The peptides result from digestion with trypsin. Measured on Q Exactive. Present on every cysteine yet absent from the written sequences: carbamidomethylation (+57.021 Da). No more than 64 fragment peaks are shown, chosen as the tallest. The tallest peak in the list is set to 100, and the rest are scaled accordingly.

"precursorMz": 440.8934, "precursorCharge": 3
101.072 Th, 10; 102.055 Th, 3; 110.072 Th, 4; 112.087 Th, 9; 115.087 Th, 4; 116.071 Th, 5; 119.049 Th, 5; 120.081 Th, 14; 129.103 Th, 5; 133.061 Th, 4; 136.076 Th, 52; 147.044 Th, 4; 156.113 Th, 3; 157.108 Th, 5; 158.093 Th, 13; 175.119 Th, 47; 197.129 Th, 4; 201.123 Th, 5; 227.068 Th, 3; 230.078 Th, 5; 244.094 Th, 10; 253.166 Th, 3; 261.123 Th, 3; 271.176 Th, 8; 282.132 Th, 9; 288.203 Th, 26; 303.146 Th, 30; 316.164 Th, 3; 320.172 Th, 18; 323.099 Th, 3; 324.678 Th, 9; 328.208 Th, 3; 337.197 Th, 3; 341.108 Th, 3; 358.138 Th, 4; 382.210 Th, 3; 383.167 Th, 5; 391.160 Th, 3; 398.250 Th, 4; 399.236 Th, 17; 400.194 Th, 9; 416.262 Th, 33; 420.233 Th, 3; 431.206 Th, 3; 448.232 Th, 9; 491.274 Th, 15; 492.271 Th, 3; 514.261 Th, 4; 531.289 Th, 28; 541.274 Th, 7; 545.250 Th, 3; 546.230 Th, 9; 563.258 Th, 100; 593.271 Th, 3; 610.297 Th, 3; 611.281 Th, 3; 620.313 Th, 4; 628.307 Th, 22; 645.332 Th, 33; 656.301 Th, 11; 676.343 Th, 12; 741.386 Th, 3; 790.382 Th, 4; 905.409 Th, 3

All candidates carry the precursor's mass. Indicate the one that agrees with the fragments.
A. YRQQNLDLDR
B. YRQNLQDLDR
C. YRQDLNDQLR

YRQDLNDQLR, option C. The b and y ion matches total 3 for A, 3 for B and 12 for C.

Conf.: very strong
Assigned peaks: {"563.258": "b4", "136.076": "imm Y", "175.119": "y1", "416.262": "y3", "645.332": "y5", "303.146": "b2-17", "531.289": "y4", "288.203": "y2", "628.307": "y5-17", "320.172": "b2", "399.236": "y3-17", "158.093": "y1-17", "676.343": "b5", "244.094": "internal-QD", "101.072": "imm Q", "282.132": "b4^2", "448.232": "b3", "400.194": "internal-RQD", "546.230": "b4-17", "112.087": "imm R-17", "271.176": "y2-17", "230.078": "internal-ND", "157.108": "y1-18", "790.382": "b6", "514.261": "y4-17", "398.250": "y3-18", "358.138": "internal-NDQ", "905.409": "b7", "420.233": "a3", "545.250": "b4-18", "741.386": "y6-17", "431.206": "b3-17"}